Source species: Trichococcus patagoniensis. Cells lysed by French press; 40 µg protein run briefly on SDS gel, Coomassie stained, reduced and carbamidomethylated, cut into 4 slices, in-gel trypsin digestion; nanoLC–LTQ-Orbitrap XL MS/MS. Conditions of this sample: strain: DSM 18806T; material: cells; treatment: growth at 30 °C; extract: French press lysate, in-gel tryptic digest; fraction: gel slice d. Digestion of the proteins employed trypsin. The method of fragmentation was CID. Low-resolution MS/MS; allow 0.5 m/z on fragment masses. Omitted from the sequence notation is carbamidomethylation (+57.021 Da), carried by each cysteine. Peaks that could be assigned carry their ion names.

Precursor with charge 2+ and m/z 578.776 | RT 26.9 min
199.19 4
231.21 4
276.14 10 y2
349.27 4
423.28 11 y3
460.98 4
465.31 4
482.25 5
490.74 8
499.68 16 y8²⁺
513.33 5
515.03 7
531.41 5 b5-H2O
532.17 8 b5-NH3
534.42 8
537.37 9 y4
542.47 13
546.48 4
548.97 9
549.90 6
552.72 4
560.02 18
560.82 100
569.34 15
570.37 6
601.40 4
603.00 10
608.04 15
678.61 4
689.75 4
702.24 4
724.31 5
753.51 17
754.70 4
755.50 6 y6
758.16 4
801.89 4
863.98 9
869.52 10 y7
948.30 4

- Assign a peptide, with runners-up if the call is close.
  SAENFANFTR [99%]

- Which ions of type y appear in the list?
  y2, y3, y4, y6, y7 and y8.

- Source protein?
  Single-stranded DNA-binding protein (C8U37_11359, A0A2T5IIM9), residues 57 to 66.

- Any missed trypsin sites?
  None present.

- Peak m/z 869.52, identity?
  For m/z 869.52, the assignment is y7: the last 7 residues (NFANFTR), charge 1+.